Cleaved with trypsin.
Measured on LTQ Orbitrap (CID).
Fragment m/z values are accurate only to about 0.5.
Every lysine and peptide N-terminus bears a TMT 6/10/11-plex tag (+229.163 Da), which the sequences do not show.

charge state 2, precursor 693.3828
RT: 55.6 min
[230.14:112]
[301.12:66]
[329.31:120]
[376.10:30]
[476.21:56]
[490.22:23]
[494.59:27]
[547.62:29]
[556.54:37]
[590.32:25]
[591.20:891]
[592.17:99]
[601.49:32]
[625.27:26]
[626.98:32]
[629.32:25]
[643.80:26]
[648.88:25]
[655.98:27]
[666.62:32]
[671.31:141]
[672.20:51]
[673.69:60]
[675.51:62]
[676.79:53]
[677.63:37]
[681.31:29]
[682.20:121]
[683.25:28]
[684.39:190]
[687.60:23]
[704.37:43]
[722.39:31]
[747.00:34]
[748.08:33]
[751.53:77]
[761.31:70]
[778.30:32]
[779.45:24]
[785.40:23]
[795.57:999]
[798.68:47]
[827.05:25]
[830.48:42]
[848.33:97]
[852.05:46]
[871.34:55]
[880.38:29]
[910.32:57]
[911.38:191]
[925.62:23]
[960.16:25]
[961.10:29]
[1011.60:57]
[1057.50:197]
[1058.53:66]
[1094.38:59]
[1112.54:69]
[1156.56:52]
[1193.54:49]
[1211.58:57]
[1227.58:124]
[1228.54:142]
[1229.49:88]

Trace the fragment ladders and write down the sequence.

The precursor at m/z 693.3828, charge 2+, has a neutral mass of 1384.751 Da.

y series, reading in from the C-terminus, initial value water plus a proton (19.018):
y? 625.27: +606.25 = a stretch of undetermined residues
y? 682.20: +56.93 = G
y? 795.57: +113.37 = L/I
y? 910.32: +114.75 = D
y? 1057.50: +147.18 = F
Step from the last y ion to MH+: 328.26 = V with the terminal +229.16

b ions read from the N-terminal end; the starting point is a proton (1.007):
b1 329.31: +328.30 = V with the terminal +229.16
b2 476.21: +146.90 = F
b3 591.20: +114.99 = D
b4 704.37: +113.17 = L/I
b5 761.31: +56.94 = G
b6 848.33: +87.02 = S
b7 1011.60: +163.27 = Y
b8 1112.54: +100.94 = T
b9 1211.58: +99.04 = V
The whole peptide (MH+ - H2O) lies 156.17 above the last b ion, matching R

The spectrum is assigned to VFDIGSYTVR, calculated mass 1384.755 Da. These steps cannot tell L from I.

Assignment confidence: 0.99
Fragment ions: a1+ at 301.12 | b1+ at 329.31 | b2+ at 476.21 | b3+ at 591.20 | b3+ iso1 at 592.17 | y5+ at 625.27 | y6+ at 682.20 | y6+ iso1 at 683.25 | parent-H2O++ at 684.39 | b4+ at 704.37 | b5+ at 761.31 | y7-NH3+ at 778.30 | y7+ at 795.57 | b6-H2O+ at 830.48 | b6+ at 848.33 | y8+ at 910.32 | b7+ at 1011.60 | y9+ at 1057.50 | y9+ iso1 at 1058.53 | b8-H2O+ at 1094.38 | b8+ at 1112.54 | b9-H2O+ at 1193.54 | b9+ at 1211.58